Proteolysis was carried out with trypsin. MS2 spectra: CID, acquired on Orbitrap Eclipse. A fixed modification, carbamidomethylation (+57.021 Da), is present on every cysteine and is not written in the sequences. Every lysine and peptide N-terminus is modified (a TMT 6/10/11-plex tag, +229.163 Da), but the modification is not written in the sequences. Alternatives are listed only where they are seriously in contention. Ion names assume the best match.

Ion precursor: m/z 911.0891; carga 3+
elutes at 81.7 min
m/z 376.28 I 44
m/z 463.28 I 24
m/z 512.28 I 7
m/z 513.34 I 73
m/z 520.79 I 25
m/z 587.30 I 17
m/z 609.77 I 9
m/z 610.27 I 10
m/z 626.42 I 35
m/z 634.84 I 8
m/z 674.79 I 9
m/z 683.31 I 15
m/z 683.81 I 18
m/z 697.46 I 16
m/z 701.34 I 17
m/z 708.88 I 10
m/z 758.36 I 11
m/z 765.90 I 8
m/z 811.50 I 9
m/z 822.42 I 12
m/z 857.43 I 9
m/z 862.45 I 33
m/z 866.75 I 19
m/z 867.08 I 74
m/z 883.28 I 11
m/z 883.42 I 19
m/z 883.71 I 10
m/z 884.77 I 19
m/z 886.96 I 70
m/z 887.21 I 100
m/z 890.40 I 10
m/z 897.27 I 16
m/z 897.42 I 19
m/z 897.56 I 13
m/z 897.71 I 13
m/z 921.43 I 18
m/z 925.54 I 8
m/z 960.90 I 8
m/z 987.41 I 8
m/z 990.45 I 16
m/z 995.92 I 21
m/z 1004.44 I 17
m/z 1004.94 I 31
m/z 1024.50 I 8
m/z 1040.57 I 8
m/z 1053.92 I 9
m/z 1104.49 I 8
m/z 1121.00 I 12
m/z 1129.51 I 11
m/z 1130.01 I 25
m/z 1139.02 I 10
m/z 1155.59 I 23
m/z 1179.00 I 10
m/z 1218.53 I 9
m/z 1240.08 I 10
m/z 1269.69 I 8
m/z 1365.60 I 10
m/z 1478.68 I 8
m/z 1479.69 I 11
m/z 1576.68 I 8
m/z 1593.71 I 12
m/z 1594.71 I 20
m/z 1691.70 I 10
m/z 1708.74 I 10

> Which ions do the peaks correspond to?
mz,ion
376.28,y1 +K
513.34,y2 +H
626.42,y3 +L
697.46,y4 +A
811.50,y5 +N
925.54,y6 +N
463.28,y6²⁺
1040.57,y7 +D
520.79,y7²⁺
1155.59,y8 +D
634.84,y9²⁺ +L
822.42,y12²⁺ +NNF
587.30,b3 +NNE
701.34,b4 +N
758.36,b5 +G
921.43,b6 +Y
1576.68,b11
1691.70,b12 +D
512.28,y7-NH3²⁺
990.45,b7-H3PO4
1104.49,b8-H3PO4
1218.53,b9-H3PO4
1365.60,b10-H3PO4
1478.68,b11-H3PO4
1593.71,b12-H3PO4
1708.74,b13-H3PO4
1129.51,b18-H3PO4²⁺
1130.01,b18-H3PO4²⁺+i
1479.69,b11-H3PO4+i
1594.71,b12-H3PO4+i

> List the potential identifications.
1. NNENGYS[+79.9663]NNFLDDNNALHK - confident

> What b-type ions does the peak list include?
b3, b4, b5, b6, b11 and b12.